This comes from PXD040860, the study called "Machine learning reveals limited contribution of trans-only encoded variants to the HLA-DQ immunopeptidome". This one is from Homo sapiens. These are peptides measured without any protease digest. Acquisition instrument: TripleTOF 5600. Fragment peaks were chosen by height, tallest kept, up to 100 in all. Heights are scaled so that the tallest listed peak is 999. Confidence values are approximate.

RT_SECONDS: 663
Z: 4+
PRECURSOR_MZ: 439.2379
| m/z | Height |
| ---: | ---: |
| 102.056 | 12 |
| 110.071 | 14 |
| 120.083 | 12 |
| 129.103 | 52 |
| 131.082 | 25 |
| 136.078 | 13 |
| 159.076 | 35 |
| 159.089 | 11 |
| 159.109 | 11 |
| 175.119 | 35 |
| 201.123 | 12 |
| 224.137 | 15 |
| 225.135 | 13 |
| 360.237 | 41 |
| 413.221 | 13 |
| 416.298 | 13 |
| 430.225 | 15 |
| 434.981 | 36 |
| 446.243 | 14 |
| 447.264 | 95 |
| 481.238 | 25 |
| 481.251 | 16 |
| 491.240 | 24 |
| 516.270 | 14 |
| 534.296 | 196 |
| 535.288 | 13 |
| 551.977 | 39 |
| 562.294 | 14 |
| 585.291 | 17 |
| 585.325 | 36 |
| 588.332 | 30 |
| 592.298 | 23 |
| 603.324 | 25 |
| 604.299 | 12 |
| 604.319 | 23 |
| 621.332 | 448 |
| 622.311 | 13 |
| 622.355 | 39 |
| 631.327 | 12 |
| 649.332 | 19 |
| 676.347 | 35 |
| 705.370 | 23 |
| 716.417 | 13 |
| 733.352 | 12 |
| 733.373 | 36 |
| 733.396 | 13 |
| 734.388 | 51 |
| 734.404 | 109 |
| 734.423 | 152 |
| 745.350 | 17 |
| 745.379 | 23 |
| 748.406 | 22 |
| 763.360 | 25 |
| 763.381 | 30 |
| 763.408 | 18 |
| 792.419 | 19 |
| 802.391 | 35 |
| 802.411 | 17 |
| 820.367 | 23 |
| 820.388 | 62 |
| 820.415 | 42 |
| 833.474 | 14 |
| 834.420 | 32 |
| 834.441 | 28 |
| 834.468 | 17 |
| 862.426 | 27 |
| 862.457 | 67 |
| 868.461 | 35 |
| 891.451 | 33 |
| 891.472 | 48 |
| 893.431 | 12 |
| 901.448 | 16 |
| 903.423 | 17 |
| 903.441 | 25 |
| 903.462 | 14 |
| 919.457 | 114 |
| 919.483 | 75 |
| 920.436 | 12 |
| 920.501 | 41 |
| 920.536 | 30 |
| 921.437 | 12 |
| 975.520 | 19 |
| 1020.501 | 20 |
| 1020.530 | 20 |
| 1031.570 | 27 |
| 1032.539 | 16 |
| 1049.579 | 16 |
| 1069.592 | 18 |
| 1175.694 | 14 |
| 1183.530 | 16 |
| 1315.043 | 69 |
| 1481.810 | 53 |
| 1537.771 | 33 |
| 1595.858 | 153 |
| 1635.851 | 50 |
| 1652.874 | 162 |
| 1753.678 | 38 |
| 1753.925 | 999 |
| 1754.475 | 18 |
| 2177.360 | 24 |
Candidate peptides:
1. TGNYRIESVLSSSGKR, 99%
PTMs: none
Molecular formula: C73H124N24O26
Precursor mass error: +6.1 ppm
Explained intensity: 59%
Cleavages seen: 12 of 15
Organism: Homo sapiens
Precursor neutral mass: 1752.922 Da
Order taken from the database: Y4-I6, G14-K15
Peaks accounted for: 1753.93 = prec; 621.33 = y6; 534.30 = y5; 1652.87 = y15; 1595.86 = y14; 734.42 = y7; 447.26 = y4; 1481.81 = y13; 1635.85 = y15-NH3; 360.24 = y3; 920.50 = y9; 434.98 = prec-NH3^4+; 159.08 = b2; 175.12 = y1; 834.42 = b7; 603.32 = y6-H2O; 131.08 = a2; 491.24 = internal GNYR; 705.37 = b6; 1020.50 = b9; 903.42 = b8-H2O; 1049.58 = y10; 1032.54 = y10-NH3; 224.14 = y4^2+; 833.47 = y8; 516.27 = y10-H2O^2+; 716.42 = y7-H2O; 136.08 = Imm-Y; 921.44 = b8; 604.30 = y6-NH3; 102.06 = Imm-E